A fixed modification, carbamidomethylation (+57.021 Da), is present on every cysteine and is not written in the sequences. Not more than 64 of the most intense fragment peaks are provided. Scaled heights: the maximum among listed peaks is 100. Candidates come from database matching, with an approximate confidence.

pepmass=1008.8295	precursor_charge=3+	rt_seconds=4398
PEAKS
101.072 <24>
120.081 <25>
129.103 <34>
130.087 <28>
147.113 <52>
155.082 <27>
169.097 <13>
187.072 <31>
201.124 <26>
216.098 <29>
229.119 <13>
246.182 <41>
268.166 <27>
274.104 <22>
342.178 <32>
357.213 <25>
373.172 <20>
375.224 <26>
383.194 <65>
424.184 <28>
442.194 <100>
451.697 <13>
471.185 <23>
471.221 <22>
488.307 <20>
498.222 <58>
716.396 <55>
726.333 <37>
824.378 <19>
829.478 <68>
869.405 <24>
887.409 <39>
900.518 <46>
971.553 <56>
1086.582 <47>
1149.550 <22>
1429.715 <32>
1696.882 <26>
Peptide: LSQSGEVGEPAGTDPGLDDLDAALNNLEVK
How sure: very likely
Chemical formula: C127H206N34O51
Precursor error: +3.2 ppm
Intensity explained: 87%
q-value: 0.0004
Taxon: Equus caballus
Order not fixed by the main ion series: L1-S2, Q3-E9, P10-D14, P15-L17, D18-L20
What each peak is: 101.072: imm Q; 129.103: y1-H2O; 130.087: y1-NH3; 147.113: y1; 155.082: internal-PG; 169.097: internal-PA; 187.072: internal-GE; 201.124: b2; 216.098: internal-SQ; 229.119: internal-EV; 246.182: y2; 268.166: internal-PGL; 274.104: internal-SGE; 342.178: internal-LNN; 357.213: y3-H2O; 373.172: internal-SGEV; 375.224: y3; 383.194: internal-VGEP; 442.194: internal-PAGTD; 471.221: internal-NNLE; 488.307: y4; 498.222: internal-PGLDD; 716.396: y6; 829.478: y7; 869.405: b9-H2O; 887.409: b9; 900.518: y8; 971.553: y9; 1086.582: y10; 1429.715: y13; 1696.882: y16

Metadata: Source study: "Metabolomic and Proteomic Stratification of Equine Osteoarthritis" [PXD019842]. organism=Equus caballus. Digestion: trypsin. Source instrument: Q Exactive.